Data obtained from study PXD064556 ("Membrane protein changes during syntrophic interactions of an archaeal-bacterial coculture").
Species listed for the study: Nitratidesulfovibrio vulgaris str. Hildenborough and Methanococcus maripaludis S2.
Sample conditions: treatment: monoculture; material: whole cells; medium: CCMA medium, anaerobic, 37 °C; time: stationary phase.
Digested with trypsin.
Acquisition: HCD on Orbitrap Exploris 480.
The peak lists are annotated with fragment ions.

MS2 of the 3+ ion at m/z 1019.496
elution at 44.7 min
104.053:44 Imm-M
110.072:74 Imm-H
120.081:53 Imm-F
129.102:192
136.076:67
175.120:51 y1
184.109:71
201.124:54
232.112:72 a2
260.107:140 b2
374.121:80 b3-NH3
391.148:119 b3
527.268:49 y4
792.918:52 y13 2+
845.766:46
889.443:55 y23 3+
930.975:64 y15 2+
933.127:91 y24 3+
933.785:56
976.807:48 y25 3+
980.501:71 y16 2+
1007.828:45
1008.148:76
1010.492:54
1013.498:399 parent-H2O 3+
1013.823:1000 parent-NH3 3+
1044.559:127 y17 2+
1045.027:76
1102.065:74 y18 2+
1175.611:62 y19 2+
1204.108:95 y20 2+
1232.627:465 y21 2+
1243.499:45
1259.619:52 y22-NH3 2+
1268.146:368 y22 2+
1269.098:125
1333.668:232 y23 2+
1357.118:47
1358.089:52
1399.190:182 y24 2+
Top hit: QMMMAGGFDKVFEIAQIFRAEEHNTR
Reliability: 0.99
Alternative assignments: none
Formula: C133H206N38O39S3; Bond coverage: 14 of 25; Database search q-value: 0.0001; Organism: Methanococcus maripaludis; Measured neutral mass: 3055.466 Da